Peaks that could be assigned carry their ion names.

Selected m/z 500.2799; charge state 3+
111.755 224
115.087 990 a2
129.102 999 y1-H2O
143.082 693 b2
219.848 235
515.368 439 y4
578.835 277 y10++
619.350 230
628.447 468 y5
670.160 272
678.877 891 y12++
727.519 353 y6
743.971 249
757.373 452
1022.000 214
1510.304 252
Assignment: AAAENGEEVILVRK (90%)
Mods: none
Monoisotopic mass: 1497.8151 Da
Bonds covered: 5 of 13
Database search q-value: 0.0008
Protein: Pyruvate, phosphate dikinase (CPZ25_001755, A0A4V1GLK3)
Residues whose order the peaks leave open: A3-E4, N5-E8, L11-K14

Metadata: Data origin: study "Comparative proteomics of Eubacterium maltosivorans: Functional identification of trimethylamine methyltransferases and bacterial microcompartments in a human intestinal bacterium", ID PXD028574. The sample derives from Eubacterium maltosivorans. The sample: material: cells; medium: basal medium with 2.5 g/L peptone and 2.5 g/L yeast extract; treatment: betaine; dose: 20 mM; time: late exponential phase. Digestion of the proteins employed trypsin. The measurements used Orbitrap Exploris 480 as the mass spectrometer and HCD for fragmentation.